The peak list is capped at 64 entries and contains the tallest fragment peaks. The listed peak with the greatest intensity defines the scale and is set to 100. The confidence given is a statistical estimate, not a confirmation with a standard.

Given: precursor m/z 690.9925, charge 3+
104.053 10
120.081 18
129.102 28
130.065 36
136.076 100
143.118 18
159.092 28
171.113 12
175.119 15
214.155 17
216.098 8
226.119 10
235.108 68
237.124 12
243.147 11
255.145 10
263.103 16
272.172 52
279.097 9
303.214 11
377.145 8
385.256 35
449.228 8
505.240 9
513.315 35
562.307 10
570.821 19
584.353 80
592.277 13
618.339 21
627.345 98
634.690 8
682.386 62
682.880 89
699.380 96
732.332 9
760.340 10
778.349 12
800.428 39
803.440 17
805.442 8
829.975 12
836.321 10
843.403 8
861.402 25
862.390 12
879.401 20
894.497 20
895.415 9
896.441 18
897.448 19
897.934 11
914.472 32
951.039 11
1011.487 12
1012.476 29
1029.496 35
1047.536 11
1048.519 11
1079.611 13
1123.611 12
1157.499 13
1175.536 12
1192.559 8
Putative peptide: DFNKSWTYDNTDAQLPR
Match probability: 99%
Close rivals: none close
PTMs: none | Chemical formula: C91H131N25O31 | Theoretical neutral mass: 2069.9443 Da | Precursor error: +5.5 ppm | Explained intensity: 56% | Bond coverage: 15 of 16 | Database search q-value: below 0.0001 | Protein: TonB-dependent receptor plug (Celly_0665, F0RB98) | Residues: 952-968 | Taxon: Cellulophaga lytica | Observed mass: 2069.956 Da
Peaks accounted for:
120.081: immonium F
136.076: immonium Y
159.092: immonium W
175.119: y1
216.098: internal NT
235.108: a2
243.147: internal NK
255.145: y2-NH3
263.103: b2
272.172: y2
279.097: internal YD
377.145: b3
385.256: y3
449.228: y8-NH3++
505.240: b4
513.315: y4
584.353: y5
592.277: b5
699.380: y6
760.340: b6-H2O
778.349: b6
800.428: y7
879.401: b7
897.448: y8-NH3
914.472: y8
1011.487: y9-H2O
1012.476: y9-NH3
1029.496: y9
1157.499: b9
1175.536: y10-NH3
1192.559: y10

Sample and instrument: The study's record names Cellulophaga lytica and Pseudosulfitobacter pseudonitzschiae. Sample details: material: cells from agar colonies; medium: RMAR agar (1.2% agar). Proteins were proteolysed with trypsin. Spectra were acquired by HCD fragmentation; the instrument was Orbitrap Exploris 480.